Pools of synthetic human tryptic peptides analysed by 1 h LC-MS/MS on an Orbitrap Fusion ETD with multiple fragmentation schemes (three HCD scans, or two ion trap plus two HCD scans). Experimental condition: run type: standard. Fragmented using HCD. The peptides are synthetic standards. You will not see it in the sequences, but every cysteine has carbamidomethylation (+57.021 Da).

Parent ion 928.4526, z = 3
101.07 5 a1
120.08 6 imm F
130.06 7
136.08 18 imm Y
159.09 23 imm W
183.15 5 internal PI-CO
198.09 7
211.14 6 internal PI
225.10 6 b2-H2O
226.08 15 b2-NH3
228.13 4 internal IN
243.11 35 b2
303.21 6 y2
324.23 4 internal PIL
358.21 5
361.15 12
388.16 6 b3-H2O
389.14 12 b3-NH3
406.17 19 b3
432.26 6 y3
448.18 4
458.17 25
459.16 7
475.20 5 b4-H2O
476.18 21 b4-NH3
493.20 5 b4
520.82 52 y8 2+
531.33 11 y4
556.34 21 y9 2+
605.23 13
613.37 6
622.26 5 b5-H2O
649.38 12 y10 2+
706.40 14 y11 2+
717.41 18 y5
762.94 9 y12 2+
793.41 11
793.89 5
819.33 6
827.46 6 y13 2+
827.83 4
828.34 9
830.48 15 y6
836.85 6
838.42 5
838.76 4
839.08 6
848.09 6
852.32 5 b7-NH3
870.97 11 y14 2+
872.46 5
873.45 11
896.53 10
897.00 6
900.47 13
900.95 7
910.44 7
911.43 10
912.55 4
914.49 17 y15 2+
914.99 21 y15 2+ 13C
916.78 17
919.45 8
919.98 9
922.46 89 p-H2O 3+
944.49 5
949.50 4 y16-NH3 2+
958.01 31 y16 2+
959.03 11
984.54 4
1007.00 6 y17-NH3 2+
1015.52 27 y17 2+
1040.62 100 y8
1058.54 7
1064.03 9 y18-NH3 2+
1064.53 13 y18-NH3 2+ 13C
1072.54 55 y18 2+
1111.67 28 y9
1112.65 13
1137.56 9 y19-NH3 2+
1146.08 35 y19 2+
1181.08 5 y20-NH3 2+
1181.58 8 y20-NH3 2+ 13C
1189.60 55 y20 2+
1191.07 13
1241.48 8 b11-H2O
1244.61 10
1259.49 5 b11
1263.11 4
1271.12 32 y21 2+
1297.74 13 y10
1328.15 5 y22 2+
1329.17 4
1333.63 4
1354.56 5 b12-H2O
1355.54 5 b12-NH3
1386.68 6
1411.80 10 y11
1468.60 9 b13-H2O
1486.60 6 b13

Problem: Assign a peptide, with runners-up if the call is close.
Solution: QNYSFNDSSSEINWAPILWVERK
P(correct): 99%

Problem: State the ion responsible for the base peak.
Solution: The ion y8 accounts for m/z 1040.62: the last 8 residues (PILWVERK), charge 1+.

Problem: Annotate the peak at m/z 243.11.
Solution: m/z 243.11 is identified as b2, representing the first 2 residues (QN), charge 1+.

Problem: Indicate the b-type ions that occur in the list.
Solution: b2, b3, b4, b11 and b13.